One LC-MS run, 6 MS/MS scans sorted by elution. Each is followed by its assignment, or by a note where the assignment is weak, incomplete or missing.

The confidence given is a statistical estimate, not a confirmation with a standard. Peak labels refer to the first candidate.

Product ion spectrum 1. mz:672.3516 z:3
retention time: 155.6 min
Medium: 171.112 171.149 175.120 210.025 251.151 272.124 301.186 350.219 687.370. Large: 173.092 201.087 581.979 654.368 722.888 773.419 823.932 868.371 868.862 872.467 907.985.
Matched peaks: 175.120: y1, 687.370: y12++, 722.888: y13++, 773.419: y14++, 823.932: y15++, 872.467: y16++, 581.979: y16+++, 907.985: y17++, 201.087: b2, 272.124: b3, 173.092: a2
Peptide: AEAPTTASIQNSLDKIAER
Match confidence: probable
Modified residues: none
Matched intensity: 74%

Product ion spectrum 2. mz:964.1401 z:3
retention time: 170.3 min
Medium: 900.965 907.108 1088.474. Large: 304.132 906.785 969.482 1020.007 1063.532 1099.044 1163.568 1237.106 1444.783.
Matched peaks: 900.965: y17++, 969.482: y18++, 1020.007: y19++, 1063.532: y20++, 1099.044: y21++, 1163.568: y22++, 1237.106: y23++, 304.132: b3
Peptide: TAMLFEASTHSAAALAQATDEQREALR via the M+1 peak
Match confidence: probable
Modified residues: none
Matched intensity: 88%

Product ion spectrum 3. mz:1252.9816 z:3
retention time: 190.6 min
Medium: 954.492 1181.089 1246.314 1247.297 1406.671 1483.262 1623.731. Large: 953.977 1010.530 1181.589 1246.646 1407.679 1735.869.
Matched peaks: 1735.869: y16, 953.977: b17++, 1010.530: b18++, 1181.089: b21++, 1246.314: parent-H2O+++, 1246.646: parent-NH3+++, 1181.589: b21++ 13C
Peptide: EAFRLAEEEKPGAVHLELPEDIAAEQTDALPIPR via the M+2 peak
Match confidence: uncertain

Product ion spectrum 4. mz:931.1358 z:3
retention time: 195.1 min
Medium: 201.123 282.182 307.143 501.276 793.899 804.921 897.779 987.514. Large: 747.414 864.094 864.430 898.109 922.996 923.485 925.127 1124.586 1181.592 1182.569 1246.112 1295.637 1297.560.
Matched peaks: 747.414: y12++, 804.921: y13++, 922.996: y15++, 987.514: y16++, 1181.592: y19++, 1246.112: y20++, 1295.637: y21++, 864.094: y21+++, 897.779: y22+++, 201.123: b2, 1182.569: b10, 1297.560: b11, 282.182: b3-H2O, 925.127: parent-NH3+++, 864.430: y21+++ 13C, 898.109: y22+++ 13C
Peptide: VTVEDC[+57.0215]LEHVDNRFELVMLSTKR via the M+1 peak
Match confidence: probable
Modified residues: carbamidomethylation on C6
Matched intensity: 84%

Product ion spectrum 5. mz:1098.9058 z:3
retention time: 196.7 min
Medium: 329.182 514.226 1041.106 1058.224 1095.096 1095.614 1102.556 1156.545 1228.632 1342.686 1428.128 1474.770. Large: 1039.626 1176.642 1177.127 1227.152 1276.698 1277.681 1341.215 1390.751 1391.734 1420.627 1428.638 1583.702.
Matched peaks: 1095.096: y20++, 1176.642: y21++, 1227.152: y22++, 1276.698: y23++, 1341.215: y24++, 1390.751: y25++, 514.226: b5
Peptide: VNGNEVEVTYTNAEGEQKITFDKLIVAVGR via the M+1 peak
Match confidence: uncertain

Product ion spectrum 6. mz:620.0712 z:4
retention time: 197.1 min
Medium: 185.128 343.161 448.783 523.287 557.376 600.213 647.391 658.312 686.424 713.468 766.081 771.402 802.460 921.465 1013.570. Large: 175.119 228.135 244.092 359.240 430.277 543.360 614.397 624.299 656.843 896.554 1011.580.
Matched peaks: 175.119: y1, 359.240: y3, 430.277: y4, 543.360: y5, 614.397: y6, 713.468: y7, 656.843: y12++, 523.287: b6-H2O, 185.128: internal AL, 600.213: internal PEDEE
Peptide: SGVPTVPGSDGPLPEDEEVALAIAR via the M+1 peak
Match confidence: probable
Modified residues: none
Matched intensity: 48%

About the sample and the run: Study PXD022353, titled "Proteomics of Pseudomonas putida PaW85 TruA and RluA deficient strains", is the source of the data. Sample organism: Pseudomonas putida KT2440. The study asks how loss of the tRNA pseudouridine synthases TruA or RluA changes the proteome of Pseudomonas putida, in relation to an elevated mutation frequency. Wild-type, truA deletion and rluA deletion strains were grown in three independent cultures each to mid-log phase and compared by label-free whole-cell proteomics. Sample details: strain: PaW85 (KT2440 isogenic); material: whole cells; genotype: rluA deletion; medium: M9 glucose + casamino acids; time: mid-log phase. The digestion used trypsin. The peptides were measured on LTQ Orbitrap XL.